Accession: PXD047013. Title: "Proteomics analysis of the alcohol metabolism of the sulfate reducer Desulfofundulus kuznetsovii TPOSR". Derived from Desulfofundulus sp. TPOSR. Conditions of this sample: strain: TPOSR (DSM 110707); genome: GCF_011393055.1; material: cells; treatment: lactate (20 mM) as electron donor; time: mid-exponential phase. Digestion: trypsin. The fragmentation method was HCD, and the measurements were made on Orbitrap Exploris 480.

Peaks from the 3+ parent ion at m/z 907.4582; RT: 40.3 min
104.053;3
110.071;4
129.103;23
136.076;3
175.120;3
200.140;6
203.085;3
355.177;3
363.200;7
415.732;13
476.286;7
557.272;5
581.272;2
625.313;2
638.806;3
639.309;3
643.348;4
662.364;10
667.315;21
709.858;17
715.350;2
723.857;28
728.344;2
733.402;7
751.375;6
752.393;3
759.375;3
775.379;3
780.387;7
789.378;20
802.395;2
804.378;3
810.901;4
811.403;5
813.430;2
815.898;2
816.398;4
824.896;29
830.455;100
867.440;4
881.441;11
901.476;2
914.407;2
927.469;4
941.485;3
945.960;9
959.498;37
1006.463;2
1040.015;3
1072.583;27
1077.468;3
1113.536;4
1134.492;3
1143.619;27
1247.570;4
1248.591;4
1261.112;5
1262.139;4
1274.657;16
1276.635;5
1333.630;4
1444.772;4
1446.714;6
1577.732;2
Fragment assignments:
175.12,y1
363.20,y3
476.29,y4
662.36,y5
733.40,y6
830.46,y7
415.73,y7(2+)
959.50,y8
1072.58,y9
1143.62,y10
1274.66,y11
1444.77,y13
1261.11,y23(2+)
200.14,b2
643.35,b7
927.47,b9
1113.54,b11
557.27,b11(2+)
638.81,b12(2+)
1333.63,b13
667.32,b13(2+)
1446.71,b14
723.86,b14(2+)
789.38,b15(2+)
824.90,b16(2+)
881.44,b17(2+)
945.96,b18(2+)
813.43,y7-17
941.49,y8-18
715.35,b14-17(2+)
815.90,b16-18(2+)
203.09,int MA
355.18,int PAW
104.05,imm(M)
110.07,imm(H)
136.08,imm(Y)
639.31,b12(2+) iso1
816.40,b16-18(2+) iso1
ID: AKGGTEVHFGEYGLMALEPAWITSR (confidence 99%)
Mods: none
Formula: C123H186N32O36S
Calculated mass: 2719.3428 Da
Precursor mass error: +3.7 ppm
Explained intensity: 79%
Bonds covered: 16 of 24
Source protein: Large ribosomal subunit protein uL16 (rplP, A0A1M6G8I8)
Location: 22-46
Order not shown by the fragments: A1-K2, G3-V7, H8-F9, G10-E11, T23-S24